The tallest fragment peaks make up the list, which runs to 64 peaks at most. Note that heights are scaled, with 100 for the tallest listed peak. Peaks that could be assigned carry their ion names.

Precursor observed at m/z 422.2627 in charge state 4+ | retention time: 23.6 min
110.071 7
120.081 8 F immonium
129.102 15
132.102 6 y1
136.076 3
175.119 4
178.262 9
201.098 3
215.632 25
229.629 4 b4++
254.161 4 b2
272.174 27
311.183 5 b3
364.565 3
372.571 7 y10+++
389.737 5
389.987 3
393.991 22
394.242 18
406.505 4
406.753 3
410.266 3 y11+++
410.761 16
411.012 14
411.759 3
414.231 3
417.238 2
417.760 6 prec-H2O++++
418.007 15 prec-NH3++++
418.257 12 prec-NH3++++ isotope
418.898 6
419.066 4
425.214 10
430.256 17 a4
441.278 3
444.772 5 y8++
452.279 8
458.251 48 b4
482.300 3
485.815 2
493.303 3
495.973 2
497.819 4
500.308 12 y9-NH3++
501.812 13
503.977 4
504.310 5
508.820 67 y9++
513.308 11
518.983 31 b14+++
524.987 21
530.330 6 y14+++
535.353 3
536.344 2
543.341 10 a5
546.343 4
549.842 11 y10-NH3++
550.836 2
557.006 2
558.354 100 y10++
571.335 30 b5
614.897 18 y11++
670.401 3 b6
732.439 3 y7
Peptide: PRGFLVKRTKRTGGL
P(correct): 99%
Other contenders: none close
Chemical formula: C75H132N26O18
Theoretical neutral mass: 1685.0213 Da
Cleavages seen: 9 of 14
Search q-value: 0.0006
From protein: Insulinoma-associated protein 2 (INSM2, Q96T92)
Location: 2-16
Organism: Homo sapiens
Precursor neutral mass: 1685.022 Da

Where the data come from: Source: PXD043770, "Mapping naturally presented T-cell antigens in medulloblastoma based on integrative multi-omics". Organism(s): Homo sapiens. Recorded for this sample: material: brain tumor tissue; clinical group: medulloblastoma; extract: HLA class II immunoprecipitation (Tü39 and L243). The peptides were measured without protease digestion. Fragmentation was carried out by HCD, with Orbitrap Fusion Lumos as the instrument.